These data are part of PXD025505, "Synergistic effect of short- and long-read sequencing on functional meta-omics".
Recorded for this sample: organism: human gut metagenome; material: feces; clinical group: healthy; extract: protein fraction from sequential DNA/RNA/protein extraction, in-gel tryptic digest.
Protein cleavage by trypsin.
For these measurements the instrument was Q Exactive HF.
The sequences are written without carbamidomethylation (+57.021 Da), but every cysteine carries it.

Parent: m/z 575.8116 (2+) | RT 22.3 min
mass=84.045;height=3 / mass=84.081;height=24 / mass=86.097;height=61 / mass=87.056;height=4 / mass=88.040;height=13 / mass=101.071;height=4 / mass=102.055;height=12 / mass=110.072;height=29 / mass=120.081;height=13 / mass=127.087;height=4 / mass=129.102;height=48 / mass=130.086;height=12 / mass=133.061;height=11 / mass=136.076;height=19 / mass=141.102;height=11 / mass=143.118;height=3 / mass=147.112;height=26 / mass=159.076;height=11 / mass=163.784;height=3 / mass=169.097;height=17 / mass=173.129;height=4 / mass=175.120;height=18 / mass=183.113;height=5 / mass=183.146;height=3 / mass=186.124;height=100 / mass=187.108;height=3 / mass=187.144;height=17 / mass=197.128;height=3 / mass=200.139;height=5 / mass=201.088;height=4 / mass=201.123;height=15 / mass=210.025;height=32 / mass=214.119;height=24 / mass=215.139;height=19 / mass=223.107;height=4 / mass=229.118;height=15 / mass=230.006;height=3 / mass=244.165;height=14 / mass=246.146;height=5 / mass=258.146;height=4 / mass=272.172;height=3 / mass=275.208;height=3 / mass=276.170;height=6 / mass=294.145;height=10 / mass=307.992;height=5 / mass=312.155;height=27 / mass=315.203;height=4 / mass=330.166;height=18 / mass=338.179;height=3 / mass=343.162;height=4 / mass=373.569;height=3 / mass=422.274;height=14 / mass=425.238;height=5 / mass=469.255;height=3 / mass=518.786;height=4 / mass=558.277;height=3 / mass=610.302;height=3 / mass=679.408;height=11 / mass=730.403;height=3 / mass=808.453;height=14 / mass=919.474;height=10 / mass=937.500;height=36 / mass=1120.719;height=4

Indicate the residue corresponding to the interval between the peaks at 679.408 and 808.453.
With a residue mass of 129.043, glutamate (E) matches the gap of 129.045.

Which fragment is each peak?
a2 186.124
y1-H2O 129.102
y8 937.500
y1 147.112
K-NH3 immonium 84.081
b2 214.119
y3 422.274
y7 808.453
F immonium 120.081
E immonium 102.055
y1-NH3 130.086
y6 679.408
y8-H2O 919.474
int(GTV) 258.146
a1 87.056
b3 343.162
y9^2 518.786
y2 275.208
y8^2 469.255
E-H2O immonium 84.045

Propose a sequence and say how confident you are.
NVEEGTVFKK
Chance of being right: 99%

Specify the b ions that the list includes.
b2 and b3.

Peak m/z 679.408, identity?
The signal at m/z 679.408 corresponds to y6, namely the last 6 residues (GTVFKK), charge 1+.

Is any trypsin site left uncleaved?
1, C-terminal to K9.